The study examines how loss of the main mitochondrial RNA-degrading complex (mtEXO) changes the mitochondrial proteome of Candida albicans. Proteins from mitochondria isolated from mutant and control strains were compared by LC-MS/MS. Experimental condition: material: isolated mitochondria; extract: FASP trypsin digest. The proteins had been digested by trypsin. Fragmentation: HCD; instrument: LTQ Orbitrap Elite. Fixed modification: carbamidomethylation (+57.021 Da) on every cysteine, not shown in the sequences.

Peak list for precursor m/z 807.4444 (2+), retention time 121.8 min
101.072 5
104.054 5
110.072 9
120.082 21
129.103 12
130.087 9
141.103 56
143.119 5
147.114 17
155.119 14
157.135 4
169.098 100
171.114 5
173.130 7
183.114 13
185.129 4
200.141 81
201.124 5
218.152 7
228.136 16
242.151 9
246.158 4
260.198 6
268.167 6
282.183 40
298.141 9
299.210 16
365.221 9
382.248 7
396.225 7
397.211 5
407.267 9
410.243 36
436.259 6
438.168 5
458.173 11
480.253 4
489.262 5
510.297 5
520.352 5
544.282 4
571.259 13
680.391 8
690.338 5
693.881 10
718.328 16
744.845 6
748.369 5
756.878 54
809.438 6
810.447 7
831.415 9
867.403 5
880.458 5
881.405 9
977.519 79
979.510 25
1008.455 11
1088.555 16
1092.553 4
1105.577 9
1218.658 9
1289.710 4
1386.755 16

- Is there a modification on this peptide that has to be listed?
  No, there is none to report.

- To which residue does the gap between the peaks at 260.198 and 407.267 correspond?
  The peaks are 147.069 apart, matching phenylalanine (F) with residue mass 147.068.

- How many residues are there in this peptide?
  14 residues in total.

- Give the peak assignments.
  147.11 y1; 260.20 y2; 407.27 y3; 520.35 y4; 880.46 y7; 977.52 y8; 489.26 y8^2+; 1105.58 y9; 1218.66 y10; 1289.71 y11; 1386.76 y12; 693.88 y12^2+; 228.14 b2; 396.23 b4; 129.10 y1-H2O; 130.09 y1-NH3; 480.25 y8-H2O^2+; 1088.56 y9-NH3; 544.28 y9-H2O^2+; 200.14 a2; 282.18 int IPA; 298.14 int PAE; 410.24 int PALQ; 458.17 int PAEC; 571.26 int PAECI; 718.33 int PAECIF; 101.07 imm. Q; 120.08 imm. F

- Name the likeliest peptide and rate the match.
  #1 NIPALQPAECIFIK, near certain

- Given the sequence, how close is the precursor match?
  +5.9 ppm, based on a calculated m/z of 807.4396.

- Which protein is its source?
  Small ribosomal subunit protein uS8m (CAALFM_C202270CA, Q5ALN2), residues 117 to 130.